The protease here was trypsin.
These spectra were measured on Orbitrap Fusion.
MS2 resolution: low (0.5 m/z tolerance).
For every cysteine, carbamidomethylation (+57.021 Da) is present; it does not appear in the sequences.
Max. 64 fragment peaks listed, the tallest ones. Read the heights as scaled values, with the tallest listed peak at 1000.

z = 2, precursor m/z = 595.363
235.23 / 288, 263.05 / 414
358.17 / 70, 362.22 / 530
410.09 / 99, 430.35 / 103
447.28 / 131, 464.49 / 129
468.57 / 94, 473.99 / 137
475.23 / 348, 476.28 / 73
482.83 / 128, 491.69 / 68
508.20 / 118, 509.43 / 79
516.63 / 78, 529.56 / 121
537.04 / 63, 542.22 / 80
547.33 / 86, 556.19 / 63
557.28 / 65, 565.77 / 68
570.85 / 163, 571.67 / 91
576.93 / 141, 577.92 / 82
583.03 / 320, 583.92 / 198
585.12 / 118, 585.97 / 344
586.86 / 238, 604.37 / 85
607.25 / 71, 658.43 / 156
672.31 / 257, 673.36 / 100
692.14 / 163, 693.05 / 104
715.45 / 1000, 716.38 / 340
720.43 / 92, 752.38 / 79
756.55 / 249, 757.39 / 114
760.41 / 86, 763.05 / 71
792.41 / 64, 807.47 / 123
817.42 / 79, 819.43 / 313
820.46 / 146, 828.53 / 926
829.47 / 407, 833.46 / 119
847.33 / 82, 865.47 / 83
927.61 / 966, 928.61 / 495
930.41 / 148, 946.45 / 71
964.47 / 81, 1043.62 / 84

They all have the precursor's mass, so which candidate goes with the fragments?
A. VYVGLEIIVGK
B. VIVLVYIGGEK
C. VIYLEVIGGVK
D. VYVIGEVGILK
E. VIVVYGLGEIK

Answer: D

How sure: 99%
Fragment assignments: 715.45 y_7, 927.61 y_9, 828.53 y_8, 362.22 b_3, 928.61 y_9 13C, 263.05 b_2, 829.47 y_8 13C, 475.23 b_4, 585.97 precursor-18^2+, 716.38 y_7 13C, 235.23 a_2, 658.43 y_6, 930.41 b_9, 447.28 a_4, 464.49 y_9^2+, 430.35 y_4, 760.41 b_7, 1043.62 b_10, 817.42 b_8, 476.28 b_4 13C, 358.17 y_7^2+